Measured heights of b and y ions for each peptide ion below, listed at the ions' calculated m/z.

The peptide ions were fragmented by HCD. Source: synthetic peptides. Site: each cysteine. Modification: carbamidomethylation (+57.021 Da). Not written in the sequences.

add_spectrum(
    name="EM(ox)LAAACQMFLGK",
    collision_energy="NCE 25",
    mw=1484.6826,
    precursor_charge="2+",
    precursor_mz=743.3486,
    peak_list=[(147.1128, 80, "y(1)"), (204.1343, 300, "y(2)"), (277.0853, 310, "b(2)"), (317.2183, 170, "y(3)"), (390.1693, 210, "b(3)"), (461.2065, 160, "b(4)"), (464.2867, 160, "y(4)"), (532.2436, 80, "b(5)"), (548.7675, 50, "y(10)++"), (595.3272, 80, "y(5)"), (603.2807, 50, "b(6)"), (605.3096, 70, "y(11)++"), (678.8273, 30, "y(12)++"), (723.3858, 110, "y(6)"), (883.4164, 430, "y(7)"), (954.4536, 809, "y(8)"), (1022.4104, 20, "b(9)"), (1025.4907, 999, "y(9)"), (1096.5278, 519, "y(10)"), (1169.4788, 20, "b(10)"), (1209.6118, 420, "y(11)"), (1282.5629, 30, "b(11)")]
)

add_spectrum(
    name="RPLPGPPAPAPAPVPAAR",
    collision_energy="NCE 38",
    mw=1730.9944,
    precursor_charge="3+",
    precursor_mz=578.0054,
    peak_list=[(175.1190, 100, "y(1)"), (207.6266, 70, "y(4)++"), (254.1611, 70, "b(2)"), (257.1608, 20, "y(5)++"), (305.6872, 160, "y(6)++"), (309.6897, 170, "b(6)++"), (317.1932, 20, "y(3)"), (341.2057, 20, "y(7)++"), (358.2161, 110, "b(7)++"), (367.2452, 70, "b(3)"), (389.7321, 60, "y(8)++"), (393.7347, 70, "b(8)++"), (414.2459, 559, "y(4)"), (442.2610, 60, "b(9)++"), (477.7796, 20, "b(10)++"), (513.3143, 70, "y(5)"), (521.3195, 599, "b(5)"), (610.3671, 999, "y(6)"), (618.3722, 40, "b(6)"), (681.4042, 170, "y(7)"), (715.4250, 30, "b(7)"), (778.4570, 849, "y(8)"), (779.4487, 280, "b(17)++"), (786.4621, 649, "b(8)"), (788.4539, 20, "y(17)++"), (849.4941, 110, "y(9)"), (883.5148, 20, "b(9)"), (946.5469, 190, "y(10)"), (954.5519, 260, "b(10)"), (1017.5840, 20, "y(11)"), (1114.6367, 30, "y(12)"), (1122.6418, 20, "b(12)")]
)

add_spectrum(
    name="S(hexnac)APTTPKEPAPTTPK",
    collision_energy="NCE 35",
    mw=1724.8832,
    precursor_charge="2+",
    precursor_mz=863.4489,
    peak_list=[(147.1128, 70, "y(1)"), (244.1656, 709, "y(2)"), (345.2133, 100, "y(3)"), (533.3006, 120, "y(10)++"), (543.3137, 270, "y(5)"), (583.8244, 120, "y(11)++"), (682.8746, 699, "y(13)++"), (711.4036, 599, "y(7)"), (718.3932, 70, "y(14)++"), (840.4462, 210, "y(8)"), (968.5411, 70, "y(9)"), (1065.5939, 999, "y(10)"), (1166.6416, 110, "y(11)"), (1267.6892, 80, "y(12)"), (1280.6368, 30, "b(11)"), (1364.7421, 190, "y(13)")]
)

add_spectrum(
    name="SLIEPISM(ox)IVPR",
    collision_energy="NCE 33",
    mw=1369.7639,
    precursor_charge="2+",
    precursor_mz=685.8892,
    peak_list=[(175.1190, 80, "y(1)"), (201.1234, 679, "b(2)"), (272.1717, 340, "y(2)"), (314.2074, 310, "b(3)"), (359.6995, 30, "y(6)++"), (371.2401, 80, "y(3)"), (416.2415, 20, "y(7)++"), (443.2500, 80, "b(4)"), (464.7679, 579, "y(8)++"), (484.3242, 70, "y(4)"), (529.2892, 20, "y(9)++"), (540.3028, 10, "b(5)"), (631.3596, 50, "y(5)"), (718.3916, 250, "y(6)"), (831.4757, 70, "y(7)"), (887.4543, 10, "b(8)"), (928.5284, 999, "y(8)"), (1057.5710, 300, "y(9)"), (1170.6552, 90, "y(10)")]
)

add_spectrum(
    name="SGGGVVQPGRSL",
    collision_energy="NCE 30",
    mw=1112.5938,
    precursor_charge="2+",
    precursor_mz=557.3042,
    peak_list=[(145.0608, 40, "b(2)"), (202.0822, 40, "b(3)"), (259.1037, 290, "b(4)"), (358.1721, 390, "b(5)"), (432.2565, 30, "y(4)"), (457.2405, 110, "b(6)"), (529.3093, 999, "y(5)"), (585.2991, 50, "b(7)"), (657.3679, 529, "y(6)"), (756.4363, 879, "y(7)"), (855.5047, 70, "y(8)"), (912.5261, 40, "y(9)"), (969.5476, 30, "y(10)")]
)

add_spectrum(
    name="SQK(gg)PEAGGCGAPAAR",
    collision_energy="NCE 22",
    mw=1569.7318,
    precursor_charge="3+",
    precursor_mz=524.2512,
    peak_list=[(207.6266, 130, "y(4)++"), (216.0979, 280, "b(2)"), (317.1932, 20, "y(3)"), (351.6712, 120, "y(7)++"), (378.1878, 30, "b(6)++"), (380.1819, 80, "y(8)++"), (406.6985, 30, "b(7)++"), (408.6927, 30, "y(9)++"), (414.2459, 619, "y(4)"), (435.2092, 60, "b(8)++"), (444.2112, 60, "y(10)++"), (458.2358, 410, "b(3)"), (485.2831, 70, "y(5)"), (515.2245, 130, "b(9)++"), (542.3045, 430, "y(6)"), (543.7353, 90, "b(10)++"), (557.2589, 869, "y(12)++"), (579.2538, 270, "b(11)++"), (678.3279, 999, "y(13)++"), (684.3311, 30, "b(5)"), (702.3351, 80, "y(7)"), (755.3682, 60, "b(6)"), (759.3566, 50, "y(8)"), (812.3897, 60, "b(7)"), (816.3781, 60, "y(9)"), (869.4112, 60, "b(8)"), (887.4152, 30, "y(10)")]
)

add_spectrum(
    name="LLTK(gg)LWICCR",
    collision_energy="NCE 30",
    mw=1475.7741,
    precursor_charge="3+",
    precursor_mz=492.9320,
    peak_list=[(175.1190, 80, "y(1)"), (227.1754, 210, "b(2)"), (248.0938, 50, "y(3)++"), (304.6358, 40, "y(4)++"), (328.2231, 70, "b(3)"), (335.1496, 90, "y(2)"), (495.1802, 999, "y(3)"), (570.3610, 70, "b(4)"), (575.2864, 100, "y(7)++"), (608.2643, 779, "y(4)"), (625.8102, 290, "y(8)++"), (682.3523, 60, "y(9)++"), (683.4450, 60, "b(5)"), (794.3436, 619, "y(5)"), (869.5244, 90, "b(6)"), (907.4277, 519, "y(6)")]
)

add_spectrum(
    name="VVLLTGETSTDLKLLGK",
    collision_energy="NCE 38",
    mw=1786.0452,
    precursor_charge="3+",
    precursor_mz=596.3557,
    peak_list=[(147.1128, 90, "y(1)"), (199.1441, 999, "b(2)"), (204.1343, 460, "y(2)"), (312.2282, 240, "b(3)"), (317.2183, 260, "y(3)"), (336.2444, 10, "y(6)++"), (430.3024, 220, "y(4)"), (444.2816, 10, "y(8)++"), (487.7977, 50, "y(9)++"), (538.3215, 110, "y(10)++"), (558.3973, 210, "y(5)"), (583.3813, 40, "b(6)"), (602.8428, 50, "y(11)++"), (631.3535, 100, "y(12)++"), (671.4814, 190, "y(6)"), (681.8774, 130, "y(13)++"), (738.4194, 20, "y(14)++"), (786.5084, 130, "y(7)"), (887.5560, 160, "y(8)"), (974.5881, 250, "y(9)"), (1001.5513, 10, "b(10)"), (1075.6357, 210, "y(10)"), (1204.6783, 30, "y(11)"), (1261.6998, 110, "y(12)"), (1362.7474, 90, "y(13)")]
)

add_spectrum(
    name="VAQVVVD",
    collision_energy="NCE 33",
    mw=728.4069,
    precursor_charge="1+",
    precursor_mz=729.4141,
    peak_list=[(171.1128, 90, "b(2)"), (233.1132, 60, "y(2)"), (299.1714, 989, "b(3)"), (332.1816, 10, "y(3)"), (398.2398, 999, "b(4)"), (431.2500, 30, "y(4)"), (497.3082, 569, "b(5)"), (559.3086, 30, "y(5)"), (596.3766, 80, "b(6)")]
)

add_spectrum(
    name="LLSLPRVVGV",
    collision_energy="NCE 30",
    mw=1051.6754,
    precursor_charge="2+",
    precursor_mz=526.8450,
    peak_list=[(118.0863, 30, "y(1)"), (175.1077, 50, "y(2)"), (227.1754, 270, "b(2)"), (313.7029, 30, "y(6)++"), (314.2074, 140, "b(3)"), (370.2449, 10, "y(7)++"), (626.3984, 539, "y(6)"), (739.4825, 90, "y(7)"), (779.5138, 20, "b(7)"), (826.5145, 999, "y(8)"), (878.5822, 40, "b(8)"), (935.6036, 20, "b(9)"), (939.5986, 80, "y(9)")]
)

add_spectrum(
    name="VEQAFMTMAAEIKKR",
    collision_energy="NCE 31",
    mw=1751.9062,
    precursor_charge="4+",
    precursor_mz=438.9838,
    peak_list=[(175.1190, 250, "y(1)"), (229.1183, 210, "b(2)"), (272.7001, 120, "y(4)++"), (303.2139, 150, "y(2)"), (316.1883, 10, "y(8)+++"), (337.2214, 70, "y(5)++"), (349.8708, 20, "y(9)+++"), (357.1768, 360, "b(3)"), (372.7400, 340, "y(6)++"), (408.2585, 999, "y(7)++"), (428.2140, 400, "b(4)"), (431.3089, 250, "y(3)"), (473.7787, 749, "y(8)++"), (524.3026, 919, "y(9)++"), (544.3929, 290, "y(4)"), (575.2824, 220, "b(5)"), (589.8228, 240, "y(10)++"), (663.3571, 20, "y(11)++"), (673.4355, 260, "y(5)"), (698.8756, 20, "y(12)++"), (706.3229, 30, "b(6)"), (744.4727, 350, "y(6)"), (815.5098, 490, "y(7)"), (946.5502, 70, "y(8)"), (1047.5979, 20, "y(9)")]
)

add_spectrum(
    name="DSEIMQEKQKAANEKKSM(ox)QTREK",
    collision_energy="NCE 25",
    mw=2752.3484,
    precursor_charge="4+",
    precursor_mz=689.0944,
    peak_list=[(332.1089, 333, "b(3)"), (770.3948, 999, "y(19)+++"), (808.0895, 333, "y(20)+++"), (832.9410, 333, "y(14)++")]
)

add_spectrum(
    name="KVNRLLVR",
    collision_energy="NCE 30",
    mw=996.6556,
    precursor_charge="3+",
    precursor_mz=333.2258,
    peak_list=[(175.1190, 120, "y(1)"), (274.1874, 40, "y(2)"), (328.7319, 20, "y(5)++"), (385.7534, 250, "y(6)++"), (387.2714, 50, "y(3)"), (435.2876, 999, "y(7)++"), (500.3555, 60, "y(4)")]
)

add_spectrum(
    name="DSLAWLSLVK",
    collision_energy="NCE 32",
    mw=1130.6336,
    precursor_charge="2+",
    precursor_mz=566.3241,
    peak_list=[(147.1128, 160, "y(1)"), (203.0663, 290, "b(2)"), (246.1812, 160, "y(2)"), (316.1503, 390, "b(3)"), (359.2653, 100, "y(3)"), (373.2340, 40, "y(6)++"), (387.1874, 200, "b(4)"), (446.2973, 410, "y(4)"), (559.3813, 460, "y(5)"), (573.2667, 40, "b(5)"), (686.3508, 10, "b(6)"), (745.4607, 969, "y(6)"), (816.4978, 999, "y(7)"), (929.5818, 160, "y(8)")]
)